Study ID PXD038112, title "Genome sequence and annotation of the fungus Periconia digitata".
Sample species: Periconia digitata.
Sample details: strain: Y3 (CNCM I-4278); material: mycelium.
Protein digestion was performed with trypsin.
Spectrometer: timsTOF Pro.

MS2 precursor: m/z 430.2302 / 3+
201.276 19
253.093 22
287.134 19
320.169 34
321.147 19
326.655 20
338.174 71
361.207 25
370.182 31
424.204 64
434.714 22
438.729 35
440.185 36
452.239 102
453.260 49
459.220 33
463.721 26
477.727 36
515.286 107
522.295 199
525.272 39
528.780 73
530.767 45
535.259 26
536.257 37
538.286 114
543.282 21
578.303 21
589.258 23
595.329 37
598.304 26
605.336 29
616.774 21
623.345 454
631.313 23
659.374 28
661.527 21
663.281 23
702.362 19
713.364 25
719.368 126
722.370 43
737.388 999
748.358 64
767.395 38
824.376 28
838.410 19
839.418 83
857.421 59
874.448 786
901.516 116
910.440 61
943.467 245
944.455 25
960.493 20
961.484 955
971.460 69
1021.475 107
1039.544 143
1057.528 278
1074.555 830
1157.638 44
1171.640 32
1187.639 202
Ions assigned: int NTA 287.134, y2-H2O+ 320.169, y2-NH3+ 321.147, y2+ 338.174, int SHNT 440.185, y4+ 522.295, y9-H2O++ 528.780, y5-H2O+ 605.336, y5+ 623.345, y6-H2O+ 719.368, y6+ 737.388, b7+ 767.395, y7-NH3+ 857.421, y7+ 874.448, y8-H2O+ 943.467, y8-NH3+ 944.455, y8+ 961.484, y9-NH3+ 1057.528, y9+ 1074.555, y10+ 1187.639
Putative peptide: TILSHNTAIYR [high]
Modified residues: none
Precursor error: -19.2 ppm
Explained intensity: 74%
Bond coverage: 8 of 10
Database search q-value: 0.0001
Source protein: NADH-cytochrome b5 reductase (PDIGIT_LOCUS14039, A0A9W4US58)
Residues: 70-80
Measured neutral mass: 1287.669 Da
Residues whose order the peaks leave open: A8-I9, Y10-R11